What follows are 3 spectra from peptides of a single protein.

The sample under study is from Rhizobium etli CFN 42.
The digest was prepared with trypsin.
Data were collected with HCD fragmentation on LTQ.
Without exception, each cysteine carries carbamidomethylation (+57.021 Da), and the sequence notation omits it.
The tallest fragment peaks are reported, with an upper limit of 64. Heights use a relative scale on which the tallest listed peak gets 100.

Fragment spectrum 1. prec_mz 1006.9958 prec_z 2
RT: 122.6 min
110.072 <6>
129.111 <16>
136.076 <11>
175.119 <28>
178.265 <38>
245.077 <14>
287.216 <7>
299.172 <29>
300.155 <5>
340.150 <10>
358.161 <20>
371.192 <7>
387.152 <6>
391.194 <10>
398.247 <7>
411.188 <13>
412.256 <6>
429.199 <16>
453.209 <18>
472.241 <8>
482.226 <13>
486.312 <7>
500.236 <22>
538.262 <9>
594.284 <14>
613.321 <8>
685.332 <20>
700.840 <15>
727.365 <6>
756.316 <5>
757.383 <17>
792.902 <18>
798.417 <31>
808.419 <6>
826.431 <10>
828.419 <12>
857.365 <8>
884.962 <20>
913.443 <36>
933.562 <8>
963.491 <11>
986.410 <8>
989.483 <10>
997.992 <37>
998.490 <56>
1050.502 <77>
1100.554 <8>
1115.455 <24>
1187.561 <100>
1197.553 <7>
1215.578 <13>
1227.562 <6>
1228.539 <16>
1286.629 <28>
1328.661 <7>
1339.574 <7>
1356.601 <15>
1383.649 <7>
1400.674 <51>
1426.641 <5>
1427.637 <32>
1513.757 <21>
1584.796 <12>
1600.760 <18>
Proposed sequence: EDLAALNVHHDIFFSER [very high, 99%]
Assigned peaks:
110.072 <6> immonium H
129.111 <16> n/a
136.076 <11> n/a
175.119 <28> y1+
178.265 <38> n/a
245.077 <14> b2+
287.216 <7> n/a
299.172 <29> int(ALN)
300.155 <5> int(DLA)
340.150 <10> b3-H2O+
358.161 <20> b3+
371.192 <7> int(DLAA)
387.152 <6> n/a
391.194 <10> y3+
398.247 <7> n/a
411.188 <13> b4-H2O+
412.256 <6> n/a
429.199 <16> b4+
453.209 <18> n/a
472.241 <8> a5+
482.226 <13> b5-H2O+
486.312 <7> n/a
500.236 <22> b5+
538.262 <9> y4+
594.284 <14> y9++
613.321 <8> b6+
685.332 <20> y5+
700.840 <15> y11++
727.365 <6> b7+
756.316 <5> n/a
757.383 <17> y12++
792.902 <18> y13++
798.417 <31> y6+
808.419 <6> b8-H2O+
826.431 <10> b8+
828.419 <12> y14++
857.365 <8> n/a
884.962 <20> y15++
913.443 <36> y7+
933.562 <8> n/a
963.491 <11> b9+
986.410 <8> n/a
989.483 <10> n/a
997.992 <37> precursor-H2O++
998.490 <56> precursor-NH3++
1050.502 <77> y8+
1100.554 <8> b10+
1115.455 <24> n/a
1187.561 <100> y9+
1197.553 <7> n/a
1215.578 <13> b11+
1227.562 <6> n/a
1228.539 <16> n/a
1286.629 <28> y10+
1328.661 <7> b12+
1339.574 <7> n/a
1356.601 <15> n/a
1383.649 <7> y11-NH3+
1400.674 <51> y11+
1426.641 <5> n/a
1427.637 <32> n/a
1513.757 <21> y12+
1584.796 <12> y13+
1600.760 <18> n/a

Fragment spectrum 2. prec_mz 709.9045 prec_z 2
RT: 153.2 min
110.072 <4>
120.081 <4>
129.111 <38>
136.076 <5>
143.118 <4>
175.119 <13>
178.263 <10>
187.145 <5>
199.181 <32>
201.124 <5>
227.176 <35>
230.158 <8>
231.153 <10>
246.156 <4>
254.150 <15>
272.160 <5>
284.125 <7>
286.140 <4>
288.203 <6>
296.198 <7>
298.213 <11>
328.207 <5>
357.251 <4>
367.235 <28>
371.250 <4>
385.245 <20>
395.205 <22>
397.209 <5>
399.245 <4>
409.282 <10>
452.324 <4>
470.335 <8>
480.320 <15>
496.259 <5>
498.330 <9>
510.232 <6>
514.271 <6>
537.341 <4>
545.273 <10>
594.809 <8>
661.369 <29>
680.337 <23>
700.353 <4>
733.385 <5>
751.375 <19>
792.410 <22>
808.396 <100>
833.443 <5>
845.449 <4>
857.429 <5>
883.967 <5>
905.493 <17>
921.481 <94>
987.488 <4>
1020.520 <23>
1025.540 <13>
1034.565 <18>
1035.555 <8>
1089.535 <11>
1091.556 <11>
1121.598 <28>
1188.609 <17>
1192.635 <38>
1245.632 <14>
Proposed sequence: LLASIIGAGIDYGR [very high, 99%]
Assigned peaks:
110.072 <4> n/a
120.081 <4> n/a
129.111 <38> n/a
136.076 <5> immonium Y
143.118 <4> n/a
175.119 <13> y1+
178.263 <10> n/a
187.145 <5> n/a
199.181 <32> a2+
201.124 <5> int(SI)
227.176 <35> b2+
230.158 <8> n/a
231.153 <10> n/a
246.156 <4> n/a
254.150 <15> int(LAS-H2O)
272.160 <5> int(LAS)
284.125 <7> n/a
286.140 <4> int(GID)
288.203 <6> n/a
296.198 <7> n/a
298.213 <11> b3+
328.207 <5> n/a
357.251 <4> a4+
367.235 <28> b4-H2O+
371.250 <4> n/a
385.245 <20> b4+
395.205 <22> y3+
397.209 <5> n/a
399.245 <4> n/a
409.282 <10> n/a
452.324 <4> n/a
470.335 <8> a5+
480.320 <15> b5-H2O+
496.259 <5> n/a
498.330 <9> b5+
510.232 <6> y4+
514.271 <6> n/a
537.341 <4> n/a
545.273 <10> n/a
594.809 <8> n/a
661.369 <29> n/a
680.337 <23> y6+
700.353 <4> n/a
733.385 <5> n/a
751.375 <19> y7+
792.410 <22> n/a
808.396 <100> y8+
833.443 <5> n/a
845.449 <4> n/a
857.429 <5> n/a
883.967 <5> n/a
905.493 <17> n/a
921.481 <94> y9+
987.488 <4> n/a
1020.520 <23> n/a
1025.540 <13> n/a
1034.565 <18> y10+
1035.555 <8> n/a
1089.535 <11> n/a
1091.556 <11> n/a
1121.598 <28> y11+
1188.609 <17> n/a
1192.635 <38> y12+
1245.632 <14> n/a

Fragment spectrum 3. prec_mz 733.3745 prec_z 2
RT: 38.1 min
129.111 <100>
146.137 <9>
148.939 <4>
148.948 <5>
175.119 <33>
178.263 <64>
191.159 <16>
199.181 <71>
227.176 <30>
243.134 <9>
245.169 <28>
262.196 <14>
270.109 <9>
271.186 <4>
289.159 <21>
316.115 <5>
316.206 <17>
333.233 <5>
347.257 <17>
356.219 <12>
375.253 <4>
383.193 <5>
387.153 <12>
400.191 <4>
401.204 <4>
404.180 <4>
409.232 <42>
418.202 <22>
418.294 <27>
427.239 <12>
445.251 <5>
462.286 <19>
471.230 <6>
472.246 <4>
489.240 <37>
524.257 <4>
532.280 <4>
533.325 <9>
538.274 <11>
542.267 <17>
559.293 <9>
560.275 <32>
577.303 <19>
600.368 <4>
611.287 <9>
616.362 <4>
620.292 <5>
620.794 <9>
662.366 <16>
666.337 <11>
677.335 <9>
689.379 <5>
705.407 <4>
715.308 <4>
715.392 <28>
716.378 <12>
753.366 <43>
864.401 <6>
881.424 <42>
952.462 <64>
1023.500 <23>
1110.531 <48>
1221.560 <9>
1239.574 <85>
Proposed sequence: IIESAAQSQEPHR [very high, 99%]
Assigned peaks:
129.111 <100> n/a
146.137 <9> n/a
148.939 <4> n/a
148.948 <5> n/a
175.119 <33> y1+
178.263 <64> n/a
191.159 <16> n/a
199.181 <71> a2+
227.176 <30> b2+
243.134 <9> int(IE)
245.169 <28> n/a
262.196 <14> n/a
270.109 <9> n/a
271.186 <4> n/a
289.159 <21> n/a
316.115 <5> n/a
316.206 <17> n/a
333.233 <5> n/a
347.257 <17> n/a
356.219 <12> b3+
375.253 <4> n/a
383.193 <5> n/a
387.153 <12> n/a
400.191 <4> n/a
401.204 <4> int(IESA)
404.180 <4> n/a
409.232 <42> y3+
418.202 <22> n/a
418.294 <27> n/a
427.239 <12> n/a
445.251 <5> n/a
462.286 <19> n/a
471.230 <6> n/a
472.246 <4> n/a
489.240 <37> n/a
524.257 <4> n/a
532.280 <4> n/a
533.325 <9> n/a
538.274 <11> y4+
542.267 <17> n/a
559.293 <9> n/a
560.275 <32> n/a
577.303 <19> n/a
600.368 <4> n/a
611.287 <9> y11-H2O++
616.362 <4> n/a
620.292 <5> y11++
620.794 <9> n/a
662.366 <16> n/a
666.337 <11> y5+
677.335 <9> n/a
689.379 <5> n/a
705.407 <4> n/a
715.308 <4> n/a
715.392 <28> n/a
716.378 <12> n/a
753.366 <43> y6+
864.401 <6> y7-NH3+
881.424 <42> y7+
952.462 <64> y8+
1023.500 <23> y9+
1110.531 <48> y10+
1221.560 <9> y11-H2O+
1239.574 <85> y11+

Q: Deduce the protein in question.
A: Arginine--tRNA ligase (argS, Q2K975).

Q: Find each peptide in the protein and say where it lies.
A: LLASIIGAGIDYGR (102-115), EDLAALNVHHDIFFSER (248-264), IIESAAQSQEPHR (507-519).

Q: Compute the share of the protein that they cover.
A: Together they cover 44 out of 585 residues (8%).